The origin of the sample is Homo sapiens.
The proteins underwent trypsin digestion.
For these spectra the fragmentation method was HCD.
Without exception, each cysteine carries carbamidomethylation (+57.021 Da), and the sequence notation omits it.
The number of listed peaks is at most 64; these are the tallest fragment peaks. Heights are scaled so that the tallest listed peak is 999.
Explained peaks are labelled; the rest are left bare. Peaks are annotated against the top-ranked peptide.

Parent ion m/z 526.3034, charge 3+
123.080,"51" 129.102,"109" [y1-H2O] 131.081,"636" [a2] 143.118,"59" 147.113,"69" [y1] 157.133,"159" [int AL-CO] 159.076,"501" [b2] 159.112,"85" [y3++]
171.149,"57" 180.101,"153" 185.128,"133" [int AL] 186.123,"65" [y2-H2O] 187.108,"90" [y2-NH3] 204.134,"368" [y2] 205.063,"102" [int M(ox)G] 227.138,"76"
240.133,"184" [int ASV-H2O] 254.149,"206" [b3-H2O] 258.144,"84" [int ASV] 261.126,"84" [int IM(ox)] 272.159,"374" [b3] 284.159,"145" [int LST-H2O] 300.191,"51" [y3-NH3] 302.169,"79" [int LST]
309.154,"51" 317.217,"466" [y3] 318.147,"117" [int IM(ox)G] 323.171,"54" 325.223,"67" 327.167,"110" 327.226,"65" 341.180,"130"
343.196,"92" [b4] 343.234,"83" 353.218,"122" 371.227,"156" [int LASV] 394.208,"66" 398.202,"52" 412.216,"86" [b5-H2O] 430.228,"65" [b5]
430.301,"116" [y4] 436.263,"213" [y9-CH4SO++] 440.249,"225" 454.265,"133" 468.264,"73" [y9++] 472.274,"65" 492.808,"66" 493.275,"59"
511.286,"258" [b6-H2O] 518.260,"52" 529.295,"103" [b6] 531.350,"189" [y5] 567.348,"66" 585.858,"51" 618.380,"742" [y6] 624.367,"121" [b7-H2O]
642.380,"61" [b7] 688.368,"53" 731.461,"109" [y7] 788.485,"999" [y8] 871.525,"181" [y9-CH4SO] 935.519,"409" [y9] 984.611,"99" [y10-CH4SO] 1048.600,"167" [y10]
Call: SALASVIM(ox)GLSTILGK
ID confidence: high
Next best: none
PTMs: oxidation on M8; Mass error: -1.4 ppm; Bond coverage: 14 of 15; Protein: Serine/threonine-protein phosphatase 2A 65 kDa regulatory subunit A beta isoform (PPP2R1B, P30154); Position in protein: 355-370; Order not shown by the fragments: S1-A2